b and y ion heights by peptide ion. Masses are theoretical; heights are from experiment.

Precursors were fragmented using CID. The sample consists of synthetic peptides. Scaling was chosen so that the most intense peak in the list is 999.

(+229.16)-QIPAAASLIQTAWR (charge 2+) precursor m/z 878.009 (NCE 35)
358.23 370 b1
432.24 10 y3
444.26 20 y7++
471.31 360 b2
533.28 20 y4
639.40 40 b4
642.86 20 y12++
661.34 30 y5
699.40 30 y13++
710.44 60 b5
774.43 30 y6
781.48 40 b6
868.51 40 b7
887.51 20 y7
974.54 60 y8
981.59 40 b8
1045.58 70 y9
1094.68 50 b9
1116.62 50 y10
1187.65 30 y11
1222.74 20 b10
1284.71 999 y12
1323.78 20 b11
1394.82 20 b12
1397.79 150 y13
1580.90 20 b13

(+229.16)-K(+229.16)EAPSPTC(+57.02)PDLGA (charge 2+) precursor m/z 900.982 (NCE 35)
472.24 70 y5
585.35 30 b7++
587.43 40 b1
632.27 30 y6
665.37 150 b8++
713.89 10 b9++
716.47 90 b2
771.41 999 b10++
787.51 130 b3
827.95 370 b11++
830.37 80 y8
856.46 150 b12++
971.59 160 b5
1014.46 50 y10
1085.49 30 y11
1169.69 70 b7
1329.72 90 b8

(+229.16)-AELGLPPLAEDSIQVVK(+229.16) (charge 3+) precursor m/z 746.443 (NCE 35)
301.21 20 b1
376.28 612 y1
430.25 122 b2
475.34 999 y2
509.31 20 y7++
543.33 41 b3
573.83 82 y8++
574.41 245 y3
600.36 61 b4
665.89 61 y10++
702.47 469 y4
713.44 714 b5
714.42 163 y11++
762.95 61 y12++
815.56 20 y5
848.00 41 y14++
904.54 20 y15++
1020.63 61 b8
1091.67 61 b9
1335.74 61 b11
1422.77 41 b12
1535.85 41 b13

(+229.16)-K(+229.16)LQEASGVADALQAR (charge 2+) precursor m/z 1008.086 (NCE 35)
374.21 10 y3
487.30 30 y4
558.34 999 y5
586.86 90 b7++
587.43 310 b1
636.39 60 b8++
671.91 90 b9++
673.36 80 y6
700.51 140 b2
729.42 350 b10++
744.40 80 y7
764.94 240 b11++
821.48 120 b12++
828.57 180 b3
843.47 40 y8
885.51 140 b13++
900.49 100 y9
921.03 90 b14++
957.61 360 b4
987.52 140 y10
1028.65 120 b5
1058.56 340 y11
1115.68 80 b6
1172.70 80 b7
1187.60 130 y12
1271.77 140 b8
1315.66 100 y13
1342.81 90 b9
1428.74 240 y14
1457.84 909 b10
1528.87 60 b11
1641.96 50 b12
1770.02 40 b13
1841.05 80 b14

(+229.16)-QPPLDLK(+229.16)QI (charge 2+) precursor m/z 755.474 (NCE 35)
358.23 460 b1
423.27 40 y5++
455.28 30 b2
528.34 30 y7++
576.86 709 y8++
617.42 60 y3
625.90 120 b7++
665.42 30 b4
689.93 220 b8++
730.50 390 y4
780.45 290 b5
845.53 50 y5
893.53 40 b6
958.61 30 y6
1055.67 80 y7
1152.72 999 y8

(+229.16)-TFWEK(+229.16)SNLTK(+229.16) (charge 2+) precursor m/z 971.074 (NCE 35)
331.22 200 b1
376.28 559 y1
477.32 519 y2
478.29 440 b2
574.87 589 y6++
575.84 140 b5++
590.41 270 y3
619.35 50 b6++
639.40 160 y7++
664.37 330 b3
676.37 390 b7++
704.45 360 y4
732.92 629 b8++
783.44 390 b9++
791.48 909 y5
793.41 829 b4
805.97 999 y9++
1148.74 879 y6
1150.67 689 b5
1237.70 200 b6
1277.78 490 y7
1351.74 380 b7
1463.86 470 y8
1464.83 809 b8
1565.87 280 b9
1610.93 260 y9